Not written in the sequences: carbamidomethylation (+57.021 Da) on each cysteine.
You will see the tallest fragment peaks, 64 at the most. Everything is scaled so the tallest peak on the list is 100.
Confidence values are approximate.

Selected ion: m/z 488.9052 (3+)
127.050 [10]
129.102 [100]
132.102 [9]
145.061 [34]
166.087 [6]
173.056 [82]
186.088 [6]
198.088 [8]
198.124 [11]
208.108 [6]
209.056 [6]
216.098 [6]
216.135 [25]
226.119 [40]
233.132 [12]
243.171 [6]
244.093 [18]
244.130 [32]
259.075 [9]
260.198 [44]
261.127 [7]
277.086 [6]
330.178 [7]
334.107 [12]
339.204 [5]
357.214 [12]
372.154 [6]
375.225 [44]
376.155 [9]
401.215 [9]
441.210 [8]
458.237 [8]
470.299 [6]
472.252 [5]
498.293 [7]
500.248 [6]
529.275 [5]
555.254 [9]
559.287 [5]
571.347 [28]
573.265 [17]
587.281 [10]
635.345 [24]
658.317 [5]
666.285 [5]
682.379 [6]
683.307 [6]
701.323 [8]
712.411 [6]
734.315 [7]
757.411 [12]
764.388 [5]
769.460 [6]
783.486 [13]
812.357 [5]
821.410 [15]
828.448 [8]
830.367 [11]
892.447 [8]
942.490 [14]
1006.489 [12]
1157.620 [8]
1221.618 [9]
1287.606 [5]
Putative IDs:
1) DGASKNAGEM(ox)IDKL [very strong]
Modifications: oxidation on M10
Molecular formula: C59H101N17O24S
Calculated mass: 1463.6926 Da
Intensity explained: 69%
Cleavages seen: 10 of 13
Neutral mass: 1463.694 Da
Order taken from the database: D1-G2, S4-K5, M10-I11
What each peak is:
mz,ion
173.06,b2
260.20,y2
375.23,y3
145.06,a2
244.13,int DK
571.35,y5-CH4SO
216.14,int SK
635.35,y5
244.09,b3
573.27,b6
821.41,y7
942.49,y9-CH4SO
357.21,y3-H2O
757.41,y7-CH4SO
1006.49,y9
334.11,int GEM(ox)
233.13,int M(ox)I-CO
198.12,int SK-H2O
830.37,b9
555.25,b6-H2O
401.22,int ASKN
132.10,y1
376.16,int M(ox)ID
1221.62,y11
259.08,int EM(ox)-H2O
701.32,b8
441.21,b5-H2O
892.45,y8
828.45,y8-CH4SO
1157.62,y11-CH4SO
261.13,int M(ox)I
330.18,int SKN
470.30,y4-H2O
216.10,a3
372.15,int NAGE
683.31,b8-H2O
243.17,y2-NH3
186.09,int NA
277.09,int EM(ox)
812.36,b9-H2O
764.39,y6
559.29,y10-NH3²⁺

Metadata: In terms of species, the sample is from Caenorhabditis elegans. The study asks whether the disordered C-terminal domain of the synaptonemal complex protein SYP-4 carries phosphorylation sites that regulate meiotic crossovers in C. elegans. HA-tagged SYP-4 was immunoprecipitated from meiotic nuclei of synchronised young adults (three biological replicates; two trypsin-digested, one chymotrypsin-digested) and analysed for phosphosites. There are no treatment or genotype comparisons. Conditions of this sample: strain: syp-4::ha(ie29); gfp::cosa-1(meIs8); genotype: HA-tagged SYP-4, GFP-tagged COSA-1; material: meiotic nuclei from germline; time: young adult (48 hours after L1); medium: peptone-enriched nematode growth medium with E. coli OP50; treatment: bait: anti-HA antibody (SYP-4::HA); extract: anti-HA immunoprecipitation, in-gel digestion. Proteins were proteolysed with chymotrypsin.